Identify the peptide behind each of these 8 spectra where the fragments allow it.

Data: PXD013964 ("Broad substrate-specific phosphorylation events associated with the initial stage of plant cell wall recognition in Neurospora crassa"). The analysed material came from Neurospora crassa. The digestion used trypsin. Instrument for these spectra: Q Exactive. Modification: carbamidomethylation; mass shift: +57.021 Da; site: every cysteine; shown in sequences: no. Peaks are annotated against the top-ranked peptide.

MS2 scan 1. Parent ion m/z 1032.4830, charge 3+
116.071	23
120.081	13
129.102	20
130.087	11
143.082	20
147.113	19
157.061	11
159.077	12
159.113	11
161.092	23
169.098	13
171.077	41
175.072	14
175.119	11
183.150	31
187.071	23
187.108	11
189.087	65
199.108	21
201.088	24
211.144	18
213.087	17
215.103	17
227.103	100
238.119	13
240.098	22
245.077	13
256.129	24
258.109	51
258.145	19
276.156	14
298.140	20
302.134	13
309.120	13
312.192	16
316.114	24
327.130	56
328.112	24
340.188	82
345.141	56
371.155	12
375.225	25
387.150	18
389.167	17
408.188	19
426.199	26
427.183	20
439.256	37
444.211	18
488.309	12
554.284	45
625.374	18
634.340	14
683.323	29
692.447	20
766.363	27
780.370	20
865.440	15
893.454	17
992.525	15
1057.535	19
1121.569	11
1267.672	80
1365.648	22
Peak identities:
  120.081 immonium F
  129.102 y1-H2O
  130.087 y1-NH3
  147.113 y1
  161.092 a2
  171.077 b2-H2O
  189.087 b2
  258.109 b3-H2O
  258.145 y2-H2O
  276.156 y2
  298.140 EAP internal
  302.134 SVD internal
  316.114 DAE internal
  340.188 PEI internal
  345.141 b4-H2O
  375.225 y3
  387.150 DAEA internal
  389.167 SSVD internal
  427.183 EAPE internal
  439.256 PEIV internal
  444.211 b5-H2O
  488.309 y4
  554.284 PEIVD internal
  625.374 y5
  634.340 y11-H3PO4^2
  683.323 y11^2
  1057.535 y9-H3PO4
  1267.672 y11-H3PO4
  1365.648 y11
Potential peptides:
1) STSSVDAEAPEIVDETVPLSES(ph)FHIVEK, 0.55
2) STSSVDAEAPEIVDETVPLS(ph)ESFHIVEK, 0.35
Protein match: Uncharacterized protein (NCU01283, V5IMD1)

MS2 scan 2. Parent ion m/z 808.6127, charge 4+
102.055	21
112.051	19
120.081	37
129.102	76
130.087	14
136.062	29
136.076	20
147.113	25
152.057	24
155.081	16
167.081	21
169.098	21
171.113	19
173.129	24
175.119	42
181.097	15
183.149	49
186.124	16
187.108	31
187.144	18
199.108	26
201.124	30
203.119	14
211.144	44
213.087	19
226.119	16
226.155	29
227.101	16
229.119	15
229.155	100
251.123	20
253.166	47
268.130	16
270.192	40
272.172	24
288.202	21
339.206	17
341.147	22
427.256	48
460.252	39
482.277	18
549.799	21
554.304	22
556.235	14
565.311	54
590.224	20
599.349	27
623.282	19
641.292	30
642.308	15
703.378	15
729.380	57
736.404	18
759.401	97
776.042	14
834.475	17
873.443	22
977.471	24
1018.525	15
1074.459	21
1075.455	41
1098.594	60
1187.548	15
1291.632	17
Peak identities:
  102.055 immonium E
  175.119 y1
  253.166 b2-NH3
  270.192 b2
  460.252 y4
  482.277 b4
  549.799 y10^2
  565.311 b5-H3PO4
  759.401 y7
  873.443 y8
  977.471 b9-H3PO4
  1075.455 b9
  1098.594 y10
Potential peptides:
1) IRPDT(ph)PEADVEADDEADDVPKNPTTPSTR, 0.90
Mass error: -1.1 ppm
Protein match: Inner centromere protein ARK-binding domain-containing protein (NCU05211, Q7S9C3)

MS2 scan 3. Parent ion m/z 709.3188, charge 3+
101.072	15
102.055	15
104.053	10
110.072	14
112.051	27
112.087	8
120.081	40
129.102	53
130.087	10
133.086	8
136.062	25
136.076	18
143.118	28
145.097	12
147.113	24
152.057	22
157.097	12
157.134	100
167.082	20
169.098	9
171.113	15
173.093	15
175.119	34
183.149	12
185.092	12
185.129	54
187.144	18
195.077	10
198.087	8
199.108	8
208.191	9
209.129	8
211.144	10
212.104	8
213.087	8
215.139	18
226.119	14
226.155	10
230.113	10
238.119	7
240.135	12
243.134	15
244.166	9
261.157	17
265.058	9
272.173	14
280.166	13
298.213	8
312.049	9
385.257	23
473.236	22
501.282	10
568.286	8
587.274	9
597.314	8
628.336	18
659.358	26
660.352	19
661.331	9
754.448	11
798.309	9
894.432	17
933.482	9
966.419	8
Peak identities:
  102.055 immonium E
  110.072 immonium H
  129.102 y1-H2O
  130.087 y1-NH3
  147.113 y1
  187.144 a2
  215.139 b2
  261.157 y2
  473.236 y4
  587.274 y5
  966.419 b9
Potential peptides:
1) TLEDDHSPAVPS(ph)PLNPDNK, 0.85
2) something else, 0.15
Mass error: -0.9 ppm
Protein match: Ash2-trithorax family protein (NCU06993, Q7SAF7)

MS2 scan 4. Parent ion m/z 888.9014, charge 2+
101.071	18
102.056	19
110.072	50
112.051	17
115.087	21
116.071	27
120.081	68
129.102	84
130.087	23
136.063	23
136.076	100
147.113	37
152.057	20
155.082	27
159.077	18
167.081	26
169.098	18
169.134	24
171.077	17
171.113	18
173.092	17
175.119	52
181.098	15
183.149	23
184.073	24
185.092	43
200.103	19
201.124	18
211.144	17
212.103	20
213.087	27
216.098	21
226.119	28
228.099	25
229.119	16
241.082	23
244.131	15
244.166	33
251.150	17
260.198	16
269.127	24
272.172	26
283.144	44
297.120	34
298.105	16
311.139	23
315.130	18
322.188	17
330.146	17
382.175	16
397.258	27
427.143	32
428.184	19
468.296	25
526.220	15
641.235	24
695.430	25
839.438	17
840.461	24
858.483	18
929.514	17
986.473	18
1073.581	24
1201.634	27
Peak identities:
  110.072 immonium H
  129.102 y1-H2O
  130.087 y1-NH3
  136.076 immonium Y
  147.113 y1
  216.098 AGS internal
  228.099 b3-H3PO4
  260.198 y2
  315.130 b4-H3PO4
  322.188 IAH internal
  397.258 y3
  468.296 y4
  695.430 y7
  858.483 y8
  929.514 y9
  1073.581 y11
  1201.634 y13
Potential peptides:
1) S(ph)GTSYGAGSAYGGIAHLK, 0.30
2) SGT(ph)SYGAGSAYGGIAHLK, 0.30
3) SGTS(ph)YGAGSAYGGIAHLK, 0.25
4) SGTSY(ph)GAGSAYGGIAHLK, 0.10
Protein match: MHD domain-containing protein (NCU04427, Q7RZ47)

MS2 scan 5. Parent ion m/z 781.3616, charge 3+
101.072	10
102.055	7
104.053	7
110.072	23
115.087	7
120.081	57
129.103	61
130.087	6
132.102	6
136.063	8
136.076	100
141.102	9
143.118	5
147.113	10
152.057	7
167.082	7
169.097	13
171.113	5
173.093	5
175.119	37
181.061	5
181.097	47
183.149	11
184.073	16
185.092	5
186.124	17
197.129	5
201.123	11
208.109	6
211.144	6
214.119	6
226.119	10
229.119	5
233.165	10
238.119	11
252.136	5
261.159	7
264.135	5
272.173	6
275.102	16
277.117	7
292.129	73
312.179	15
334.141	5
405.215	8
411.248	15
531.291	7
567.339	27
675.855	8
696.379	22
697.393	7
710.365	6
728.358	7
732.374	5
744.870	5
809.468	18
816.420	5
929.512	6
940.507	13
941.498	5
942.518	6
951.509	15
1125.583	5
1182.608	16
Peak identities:
  101.072 immonium Q
  102.055 immonium E
  104.053 immonium M
  110.072 immonium H
  120.081 immonium F
  136.076 immonium Y
  141.102 PA-CO internal
  169.097 PA internal
  175.119 y1
  226.119 PAG internal
  233.165 IF-CO internal
  261.159 IF internal
  264.135 a2
  275.102 b2-NH3
  277.117 FE internal
  292.129 b2
  312.179 y2
  334.141 FEG internal
  405.215 b3
  411.248 y3
  567.339 y5
  675.855 y13^2
  696.379 y6
  710.365 y14-H3PO4^2
  809.468 y7
  940.507 y8
  1125.583 y10
  1182.608 y11
Potential peptides:
1) YQIFEGSS(ph)PAGGQMLEGVVHR, 0.95
Mass error: +2.9 ppm
Protein match: INO80 chromatin remodeling complex (NCU01362, Q1K6N4)

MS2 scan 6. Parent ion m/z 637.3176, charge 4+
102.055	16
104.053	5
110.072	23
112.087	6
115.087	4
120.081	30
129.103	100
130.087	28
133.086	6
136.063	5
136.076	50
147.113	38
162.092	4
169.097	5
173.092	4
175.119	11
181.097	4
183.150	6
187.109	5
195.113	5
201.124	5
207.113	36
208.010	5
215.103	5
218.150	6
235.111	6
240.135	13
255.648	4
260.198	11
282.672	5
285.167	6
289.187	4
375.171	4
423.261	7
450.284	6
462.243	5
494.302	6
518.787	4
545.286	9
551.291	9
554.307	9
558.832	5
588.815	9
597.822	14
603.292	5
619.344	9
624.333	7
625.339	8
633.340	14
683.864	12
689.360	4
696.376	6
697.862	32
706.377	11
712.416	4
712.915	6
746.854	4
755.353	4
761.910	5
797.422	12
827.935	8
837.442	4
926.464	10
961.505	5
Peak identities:
  102.055 immonium E
  104.053 immonium M
  112.087 immonium R-NH3
  129.103 y1-H2O
  130.087 y1-NH3
  136.076 immonium Y
  147.113 y1
  255.648 b4-H3PO4^2
  260.198 y2
  285.167 b2
  375.171 TAMA internal
  423.261 y3
  462.243 b8-H3PO4^2
  494.302 y4
  518.787 b9-H3PO4^2
  554.307 b10-H3PO4^2
  597.822 b11-H3PO4^2
  603.292 b10^2
  625.339 y5
  633.340 b12-H3PO4^2
  696.376 y6
  697.862 b13-H3PO4^2
  746.854 b13^2
  761.910 b14-H3PO4^2
  797.422 y7
  926.464 y8
Potential peptides:
1) RQS(ph)RPQSTIASAEKETAMAYIK, 0.65
2) RQSRPQS(ph)TIASAEKETAMAYIK, 0.20
3) RQSRPQST(ph)IASAEKETAMAYIK, 0.10
Protein match: NTF2 and RRM domain-containing protein (NCU07574, Q7S118)

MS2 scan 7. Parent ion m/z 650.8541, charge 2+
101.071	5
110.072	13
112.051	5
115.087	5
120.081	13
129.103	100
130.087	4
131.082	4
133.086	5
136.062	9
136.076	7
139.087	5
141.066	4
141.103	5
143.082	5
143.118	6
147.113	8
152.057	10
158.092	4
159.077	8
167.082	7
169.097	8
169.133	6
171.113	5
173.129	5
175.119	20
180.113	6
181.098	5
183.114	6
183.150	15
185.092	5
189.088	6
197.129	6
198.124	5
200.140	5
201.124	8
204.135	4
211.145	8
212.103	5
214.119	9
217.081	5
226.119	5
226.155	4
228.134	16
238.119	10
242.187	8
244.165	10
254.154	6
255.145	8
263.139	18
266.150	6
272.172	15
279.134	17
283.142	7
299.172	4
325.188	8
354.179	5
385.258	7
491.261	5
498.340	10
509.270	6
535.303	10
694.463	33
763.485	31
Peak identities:
  101.071 immonium Q
  158.092 y1-NH3
  175.119 y1
  255.145 y2-NH3
  272.172 y2
  385.258 y3
  498.340 y4
  509.270 b5-H3PO4
  694.463 y6
  763.485 y7-H3PO4
Potential peptides:
1) (pyro)-QSIKS(ph)PVLLPR, 0.99
Mass error: -1.2 ppm
Protein match: Uncharacterized protein (NCU01910, Q7SH96)

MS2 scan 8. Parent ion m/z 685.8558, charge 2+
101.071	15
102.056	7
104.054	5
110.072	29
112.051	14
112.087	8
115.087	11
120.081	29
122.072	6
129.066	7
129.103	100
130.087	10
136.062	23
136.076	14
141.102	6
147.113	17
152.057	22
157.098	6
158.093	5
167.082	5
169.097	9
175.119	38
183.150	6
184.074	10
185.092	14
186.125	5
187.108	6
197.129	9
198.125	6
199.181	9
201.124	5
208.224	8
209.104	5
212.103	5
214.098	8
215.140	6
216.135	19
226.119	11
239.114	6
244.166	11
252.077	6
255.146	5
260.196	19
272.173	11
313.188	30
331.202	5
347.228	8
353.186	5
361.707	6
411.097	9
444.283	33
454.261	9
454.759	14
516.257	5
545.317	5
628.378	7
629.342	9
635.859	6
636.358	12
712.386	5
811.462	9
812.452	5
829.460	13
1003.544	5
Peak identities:
  120.081 immonium F
  169.097 b2-NH3
  186.125 b2
  260.196 y2
  272.173 a3
  347.228 y3
  444.283 y4
  516.257 b5-H3PO4
  629.342 b6-H3PO4
  829.460 b8-H3PO4
Potential peptides:
1) KGNS(ph)FITVPSKL, 0.85
2) KGNSFIT(ph)VPSKL, 0.15
Mass error: -2.6 ppm
Protein match: Oxidoreductase (NCU09931, F5H9K1)